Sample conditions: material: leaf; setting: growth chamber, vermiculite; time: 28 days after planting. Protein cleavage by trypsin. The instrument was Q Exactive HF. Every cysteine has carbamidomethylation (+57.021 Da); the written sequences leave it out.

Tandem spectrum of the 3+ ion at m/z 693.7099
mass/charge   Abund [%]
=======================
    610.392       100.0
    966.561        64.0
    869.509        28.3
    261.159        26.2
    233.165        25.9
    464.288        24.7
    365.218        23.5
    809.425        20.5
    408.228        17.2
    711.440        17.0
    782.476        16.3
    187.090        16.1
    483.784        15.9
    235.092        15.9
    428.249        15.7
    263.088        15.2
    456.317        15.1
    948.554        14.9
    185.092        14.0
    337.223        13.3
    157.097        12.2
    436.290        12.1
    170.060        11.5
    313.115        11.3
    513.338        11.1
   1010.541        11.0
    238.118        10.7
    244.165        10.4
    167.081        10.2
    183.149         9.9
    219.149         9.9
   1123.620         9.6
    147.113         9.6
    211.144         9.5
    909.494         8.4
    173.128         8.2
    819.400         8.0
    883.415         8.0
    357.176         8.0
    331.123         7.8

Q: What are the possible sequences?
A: IFFVNDTYLPSATPGPLVK - 0.99

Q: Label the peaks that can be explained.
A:
m/z 147.113: y1
m/z 157.097: PS-CO internal
m/z 167.081: PS-H2O internal
m/z 183.149: LP-CO internal
m/z 185.092: PS internal
m/z 211.144: LP internal
m/z 233.165: a2
m/z 261.159: b2
m/z 313.115: NDT-H2O internal
m/z 331.123: NDT internal
m/z 357.176: PSAT internal
m/z 365.218: PGPL internal
m/z 408.228: b3
m/z 456.317: y4
m/z 464.288: PGPLV internal
m/z 483.784: y10²⁺
m/z 513.338: y5
m/z 610.392: y6
m/z 711.440: y7
m/z 782.476: y8
m/z 819.400: b7-H2O
m/z 869.509: y9
m/z 948.554: y10-H2O
m/z 966.561: y10

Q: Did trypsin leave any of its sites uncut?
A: None present.

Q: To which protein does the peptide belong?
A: Lipoxygenase (VLXC, A0A0R0IYE6), residues 170 to 188.